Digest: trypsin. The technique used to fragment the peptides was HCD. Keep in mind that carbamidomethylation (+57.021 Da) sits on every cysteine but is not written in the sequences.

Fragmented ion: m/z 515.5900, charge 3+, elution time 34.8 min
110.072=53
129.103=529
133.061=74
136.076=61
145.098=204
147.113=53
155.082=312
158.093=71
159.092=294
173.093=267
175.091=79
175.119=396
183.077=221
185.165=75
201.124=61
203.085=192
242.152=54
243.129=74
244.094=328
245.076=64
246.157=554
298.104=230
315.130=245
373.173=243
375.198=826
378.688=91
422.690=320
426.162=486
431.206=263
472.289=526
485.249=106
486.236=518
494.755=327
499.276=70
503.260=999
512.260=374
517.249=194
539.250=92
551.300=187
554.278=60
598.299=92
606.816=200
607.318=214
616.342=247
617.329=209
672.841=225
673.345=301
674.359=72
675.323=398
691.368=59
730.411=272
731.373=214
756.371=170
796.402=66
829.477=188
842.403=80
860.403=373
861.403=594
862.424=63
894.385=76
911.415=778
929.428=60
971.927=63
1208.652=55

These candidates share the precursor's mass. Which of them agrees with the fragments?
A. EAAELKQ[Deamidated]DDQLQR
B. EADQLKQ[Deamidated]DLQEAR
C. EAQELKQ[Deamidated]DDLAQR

B = EADQLKQ[Deamidated]DLQEAR.

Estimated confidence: 0.99
Annotation: 175.12 = y(1), 246.16 = y(2), 375.20 = y(3), 503.26 = y(4), 616.34 = y(5), 731.37 = y(6), 860.40 = y(7), 494.76 = y(8)²⁺, 551.30 = y(9)²⁺, 672.84 = y(11)²⁺, 929.43 = b(8), 158.09 = y(1)-NH3, 485.25 = y(4)-H2O, 486.24 = y(4)-NH3, 243.13 = y(4)-H2O²⁺, 842.40 = y(7)-H2O, 606.82 = y(10)-NH3²⁺, 183.08 = b(2)-H2O, 298.10 = b(3)-H2O, 426.16 = b(4)-H2O, 539.25 = b(5)-H2O, 911.42 = b(8)-H2O, 173.09 = a(2), 242.15 = int. QL, 244.09 = int. DQ, 245.08 = int. Q[Deamidated]D, 315.13 = int. ADQ, 373.17 = int. KQ[Deamidated]D, 607.32 = y(10)-NH3²⁺ iso1, 673.35 = y(11)²⁺ iso1